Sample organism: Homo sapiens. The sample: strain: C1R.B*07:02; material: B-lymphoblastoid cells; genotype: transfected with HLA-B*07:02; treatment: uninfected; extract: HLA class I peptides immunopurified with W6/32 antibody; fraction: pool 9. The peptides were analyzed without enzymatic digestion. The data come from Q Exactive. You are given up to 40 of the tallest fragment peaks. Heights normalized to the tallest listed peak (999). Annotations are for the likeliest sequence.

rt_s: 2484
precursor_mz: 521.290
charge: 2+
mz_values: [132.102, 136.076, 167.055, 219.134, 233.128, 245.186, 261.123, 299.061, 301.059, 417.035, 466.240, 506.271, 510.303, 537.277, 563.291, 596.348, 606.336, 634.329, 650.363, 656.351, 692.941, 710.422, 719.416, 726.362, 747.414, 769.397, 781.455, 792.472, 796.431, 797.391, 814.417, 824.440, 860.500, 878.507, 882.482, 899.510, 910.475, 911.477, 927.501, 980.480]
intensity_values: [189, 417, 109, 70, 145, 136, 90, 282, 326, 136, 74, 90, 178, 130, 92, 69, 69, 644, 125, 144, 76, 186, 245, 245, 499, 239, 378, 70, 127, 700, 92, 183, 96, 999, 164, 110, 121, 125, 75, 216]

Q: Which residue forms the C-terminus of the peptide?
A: Leucine or isoleucine [L/I].

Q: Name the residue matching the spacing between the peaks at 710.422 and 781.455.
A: The difference is 71.033, which corresponds to alanine (A), residue mass 71.037.

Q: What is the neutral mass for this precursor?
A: The value is 1040.565 Da, the product of (m/z − 1.00728) and 2.

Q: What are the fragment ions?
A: 132.10 y1 +L; 245.19 y2 +L; 510.30 y5 +HGA; 710.42 y7 +TV; 781.46 y8 +A; 878.51 y9 +P; 261.12 b2 +YP; 726.36 b7; 797.39 b8 +A; 910.48 b9 +L; 860.50 y9-H2O; 233.13 a2; 769.40 a8; 882.48 a9; 506.27 int. PATVH; 563.29 int. PATVHG; 136.08 imm(Y); 911.48 b9+i

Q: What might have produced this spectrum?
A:
#1 YPATVHGALL, 0.99